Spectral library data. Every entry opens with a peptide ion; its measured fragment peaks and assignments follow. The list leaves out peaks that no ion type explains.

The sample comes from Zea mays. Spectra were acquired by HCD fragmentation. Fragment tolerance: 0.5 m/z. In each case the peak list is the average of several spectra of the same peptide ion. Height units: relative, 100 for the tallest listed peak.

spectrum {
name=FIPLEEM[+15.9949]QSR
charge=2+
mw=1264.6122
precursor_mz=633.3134
Ion m/z	RelativeIntensity	ion
175.1	8.1	y1
233.2	53.1	a2
261.2	7.7	b2
262.2	4.5	y2
340.2	10.0	b3-H2O
454.9	5.0	y7^2
471.4	31.7	b4
494.5	8.3	y8-H2O^2
503.3	100.0	y8^2
537.4	8.8	y4
624.2	10.1	p-H2O^2
666.4	19.4	y5
667.5	4.0	y5 13C
777.4	5.7	y6-H2O
795.4	63.5	y6
796.4	15.6	y6 13C
908.5	31.8	y7
909.5	9.1	y7 13C
1005.5	55.5	y8
1006.6	16.2	y8 13C
}
Confidence: 0.99

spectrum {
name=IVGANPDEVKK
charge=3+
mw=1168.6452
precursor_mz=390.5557
Ion m/z	RelativeIntensity	ion
147.1	29.2	y1
185.1	91.5	a2
213.1	42.2	b2
228.2	16.8	b5^2
257.2	9.4	y2-H2O
275.3	26.8	y2
349.4	9.5	y6-H2O^2
358.2	24.4	y6^2
374.3	16.7	y3
485.4	12.2	y4-H2O
503.4	20.3	y4
618.4	22.0	y5
697.5	11.3	y6-H2O
715.5	100.0	y6
716.5	21.2	y6 13C
829.5	17.3	y7
957.6	10.6	y9
}
Confidence: 0.99